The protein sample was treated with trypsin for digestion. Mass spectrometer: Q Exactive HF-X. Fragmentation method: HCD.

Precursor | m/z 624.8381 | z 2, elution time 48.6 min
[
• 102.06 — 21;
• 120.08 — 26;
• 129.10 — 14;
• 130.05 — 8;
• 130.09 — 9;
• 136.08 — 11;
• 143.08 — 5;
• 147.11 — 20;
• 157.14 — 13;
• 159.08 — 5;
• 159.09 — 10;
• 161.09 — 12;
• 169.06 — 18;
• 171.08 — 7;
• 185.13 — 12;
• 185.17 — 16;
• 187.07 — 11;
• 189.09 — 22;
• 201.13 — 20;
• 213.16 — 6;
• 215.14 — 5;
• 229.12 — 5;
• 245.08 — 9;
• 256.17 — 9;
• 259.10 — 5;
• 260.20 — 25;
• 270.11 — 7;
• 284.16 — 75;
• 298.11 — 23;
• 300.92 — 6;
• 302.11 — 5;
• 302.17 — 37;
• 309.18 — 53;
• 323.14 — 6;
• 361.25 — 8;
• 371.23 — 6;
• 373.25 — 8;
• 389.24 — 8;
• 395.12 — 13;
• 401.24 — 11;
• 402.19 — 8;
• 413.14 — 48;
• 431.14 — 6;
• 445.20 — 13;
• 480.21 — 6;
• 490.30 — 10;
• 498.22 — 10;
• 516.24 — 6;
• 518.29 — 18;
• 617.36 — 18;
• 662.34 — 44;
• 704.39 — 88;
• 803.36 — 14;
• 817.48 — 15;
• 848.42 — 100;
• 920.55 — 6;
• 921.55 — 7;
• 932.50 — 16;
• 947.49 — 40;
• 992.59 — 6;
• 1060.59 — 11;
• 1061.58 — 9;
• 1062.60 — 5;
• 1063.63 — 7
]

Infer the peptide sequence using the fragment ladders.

Precursor: m/z 624.8381; charge: 2+; neutral mass: 1247.662 Da.

y ladder from the C-terminus, baseline water + proton = 19.018:
y1 147.11: +128.09 = K
y2 260.20: +113.09 = L/I
y3 361.25: +101.05 = T
y4 490.30: +129.05 = E
y6 662.34: +172.04 = a gap that could be D + G
y7 848.42: +186.08 = W
y8 947.49: +99.07 = V
y9 1060.59: +113.10 = L/I
Mass difference, last y ion to MH+: 188.08 = a gap that could be G + M, or S + T

b ladder (N-terminus first), start = proton (1.007):
b2 189.09: +188.08 = a gap that could be S + T
b3 302.17: +113.08 = L/I
b4 401.24: +99.07 = V

These steps get as far as {188.08}LVW{172.04}ETLK, leaving the gaps open. Read L as L or I.

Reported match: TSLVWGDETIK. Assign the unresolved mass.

188.08 = TS (calculated 188.080)
172.04 = GD (calculated 172.048)
The whole peptide comes to 1247.640 Da, against 1247.662 measured.

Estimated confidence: 0.99
Annotated peaks:
| m/z | ion |
|---|---|
| 147.11 | y1 |
| 260.20 | y2 |
| 361.25 | y3 |
| 490.30 | y4 |
| 662.34 | y6 |
| 848.42 | y7 |
| 947.49 | y8 |
| 1060.59 | y9 |
| 189.09 | b2 |
| 302.17 | b3 |
| 401.24 | b4 |
| 129.10 | y1-H2O |
| 130.09 | y1-NH3 |
| 171.08 | b2-H2O |
| 284.16 | b3-H2O |
| 161.09 | a2 |
| 373.25 | a4 |
| 102.06 | E immonium |
| 159.09 | W immonium |